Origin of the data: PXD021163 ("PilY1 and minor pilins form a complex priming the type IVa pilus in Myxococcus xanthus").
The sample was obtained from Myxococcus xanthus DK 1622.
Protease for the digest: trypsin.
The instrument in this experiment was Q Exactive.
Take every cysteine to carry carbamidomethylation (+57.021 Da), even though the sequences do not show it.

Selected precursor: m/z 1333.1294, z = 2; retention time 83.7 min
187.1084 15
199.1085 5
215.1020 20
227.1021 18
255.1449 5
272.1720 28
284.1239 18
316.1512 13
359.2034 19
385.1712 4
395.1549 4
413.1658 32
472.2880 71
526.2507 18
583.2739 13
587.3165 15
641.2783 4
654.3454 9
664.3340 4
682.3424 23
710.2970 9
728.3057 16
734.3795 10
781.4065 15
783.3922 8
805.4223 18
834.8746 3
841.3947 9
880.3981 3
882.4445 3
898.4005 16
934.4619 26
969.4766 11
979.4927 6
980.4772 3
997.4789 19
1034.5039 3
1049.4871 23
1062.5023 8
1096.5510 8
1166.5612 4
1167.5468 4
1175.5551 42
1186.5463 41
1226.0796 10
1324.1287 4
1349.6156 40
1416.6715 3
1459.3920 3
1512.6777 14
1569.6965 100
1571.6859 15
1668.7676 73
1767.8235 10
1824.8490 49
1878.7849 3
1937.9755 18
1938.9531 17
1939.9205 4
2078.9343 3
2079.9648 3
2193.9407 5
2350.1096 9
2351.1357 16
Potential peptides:
* DVTPEGELGVVGYYHDEAFDLSPR: 99%
Formula: C119H173N29O41; Theoretical neutral mass: 2664.2344 Da; Error: +3.7 ppm; Explained intensity: 84%; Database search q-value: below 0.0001; Protein match: Knr4/Smi1-like domain-containing protein (MXAN_1627, Q1DBU4); Location: 129-152; Species: Myxococcus xanthus; Residues whose order the peaks leave open: D1-V2, P4-E5, G6-E7, P23-R24
Fragment matches:
1569.6965 → y13
1668.7676 → y14
472.2880 → y4
1824.8490 → y16
1175.5551 → y21++
1186.5463 → y10
1349.6156 → y11
413.1658 → PEGE internal
272.1720 → y2
934.4619 → y8
1049.4871 → y9
215.1020 → b2
359.2034 → y3
997.4789 → b10
526.2507 → PEGEL internal
805.4223 → y7
227.1021 → PE internal
284.1239 → PEG internal
898.4005 → b9
728.3057 → b7
187.1084 → a2
587.3165 → y5
1512.6777 → y12
316.1512 → b3
583.2739 → PEGELG internal
969.4766 → y17++
1767.8235 → y15
1226.0796 → y22++
734.3795 → y6
841.3947 → b8
2350.1096 → y21
710.2970 → b7-H2O
1096.5510 → b11
1062.5023 → y19++
199.1085 → TP internal
2193.9407 → b20
255.1449 → y2-NH3
385.1712 → TPEG internal
1324.1287 → precursor-H2O++
1166.5612 → y21-H2O++
2078.9343 → b19
880.3981 → b9-H2O
834.8746 → y14++